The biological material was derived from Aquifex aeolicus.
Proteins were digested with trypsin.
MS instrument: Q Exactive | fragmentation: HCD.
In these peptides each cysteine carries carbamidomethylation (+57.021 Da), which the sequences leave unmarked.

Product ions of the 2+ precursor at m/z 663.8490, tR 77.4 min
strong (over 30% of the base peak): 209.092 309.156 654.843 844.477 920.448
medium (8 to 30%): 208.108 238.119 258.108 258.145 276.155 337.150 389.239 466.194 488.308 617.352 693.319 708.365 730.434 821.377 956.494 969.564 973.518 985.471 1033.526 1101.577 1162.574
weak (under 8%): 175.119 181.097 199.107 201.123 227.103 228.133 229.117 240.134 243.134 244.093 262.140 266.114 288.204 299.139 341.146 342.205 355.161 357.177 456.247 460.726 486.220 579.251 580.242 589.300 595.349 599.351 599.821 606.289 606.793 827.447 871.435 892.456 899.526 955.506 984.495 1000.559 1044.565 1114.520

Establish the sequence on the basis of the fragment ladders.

Precursor: m/z 663.8490; charge: 2+; neutral mass: 1325.683 Da.

From a start of water plus a proton (19.018), the y ions read from the C-terminal end:
y2 276.155: +257.137 = a gap (could be E + K, or R + T, in either order)
y3 389.239: +113.084 = L/I
y4 488.308: +99.069 = V
y5 617.352: +129.044 = E
y6 730.434: +113.082 = L/I
y7 844.477: +114.043 = N
y8 973.518: +129.041 = E
y9 1044.565: +71.047 = A
y10 1101.577: +57.012 = G
Going from the last y ion to the whole peptide (MH+): 225.11 = a gap (could be P + Q, in either order)

Together the steps give <gap 225.11>GAENLEVL<gap 257.137>, with each open stretch written as its mass. L is written for L/I.

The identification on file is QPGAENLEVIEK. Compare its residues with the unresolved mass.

Gap 225.11 -> QP (225.111)
Gap 257.137 -> EK (257.138)
The whole peptide comes to 1325.683 Da, against 1325.683 measured.

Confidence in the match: almost certain, 99%
Explained peaks:
m/z 201.123: EV-CO internal
m/z 208.108: b2-H2O
m/z 209.092: b2-NH3
m/z 228.133: NL internal
m/z 229.117: EV internal
m/z 243.134: LE internal
m/z 244.093: EN internal
m/z 258.108: GAE internal
m/z 258.145: y2-H2O
m/z 266.114: b3-NH3
m/z 276.155: y2
m/z 337.150: b4-NH3
m/z 342.205: LEV internal
m/z 355.161: PGAE internal
m/z 357.177: ENL internal
m/z 389.239: y3
m/z 456.247: NLEV internal
m/z 466.194: b5-NH3
m/z 486.220: ENLE internal
m/z 488.308: y4
m/z 579.251: b6-H2O
m/z 580.242: b6-NH3
m/z 599.821: y11^2
m/z 617.352: y5
m/z 654.843: precursor-H2O^2
m/z 693.319: b7-NH3
m/z 730.434: y6
m/z 821.377: b8-H2O
m/z 827.447: y7-NH3
m/z 844.477: y7
m/z 920.448: b9-H2O
m/z 955.506: y8-H2O
m/z 956.494: y8-NH3
m/z 973.518: y8
m/z 1033.526: b10-H2O
m/z 1044.565: y9
m/z 1101.577: y10
m/z 1162.574: b11-H2O